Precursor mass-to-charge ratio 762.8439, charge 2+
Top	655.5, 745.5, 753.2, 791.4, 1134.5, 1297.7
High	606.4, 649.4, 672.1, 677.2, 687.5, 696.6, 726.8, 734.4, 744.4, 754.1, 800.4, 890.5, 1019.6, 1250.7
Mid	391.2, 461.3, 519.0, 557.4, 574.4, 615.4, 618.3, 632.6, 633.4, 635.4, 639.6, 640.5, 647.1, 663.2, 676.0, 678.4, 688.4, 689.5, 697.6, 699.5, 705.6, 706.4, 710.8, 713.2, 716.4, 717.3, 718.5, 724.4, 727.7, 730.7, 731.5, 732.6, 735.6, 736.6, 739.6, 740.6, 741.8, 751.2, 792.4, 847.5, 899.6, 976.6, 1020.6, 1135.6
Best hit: NLYDEVNADE[Carbamidomethyl]SAK
Estimated probability: 0.40
Competing matches: NLYDEVNAD[Carbamidomethyl]ESAK (confidence 0.30)
The peaks do not settle the modification site.
Fragment matches, taking the likeliest candidate:
* 606.4 = y(5)
* 677.2 = y(6) +A
* 791.4 = y(7) +N
* 890.5 = y(8) +V
* 1019.6 = y(9) +E
* 1134.5 = y(10) +D
* 1297.7 = y(11) +Y
* 649.4 = y(11)++
* 391.2 = b(3) +NLY
* 635.4 = b(5) +DE
* 734.4 = b(6) +V
* 618.3 = b(5)-NH3
* 716.4 = b(6)-H2O
* 717.3 = b(6)-NH3
* 792.4 = y(7) 13C
* 1020.6 = y(9) 13C
* 1135.6 = y(10) 13C

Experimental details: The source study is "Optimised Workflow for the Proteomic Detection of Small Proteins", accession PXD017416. Taxon: Bacillus subtilis subsp. subtilis str. 168. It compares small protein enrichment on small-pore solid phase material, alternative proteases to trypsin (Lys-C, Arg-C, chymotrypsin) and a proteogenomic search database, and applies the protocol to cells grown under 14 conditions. Conditions of this sample: strain: 168 trp+; material: cells (intracellular proteins); extract: Lys-C digest; method: LTQ Orbitrap Elite, CID. Protease used: trypsin. Note that fragmentation was by CID. Expect fragment mass errors of up to 0.5 m/z.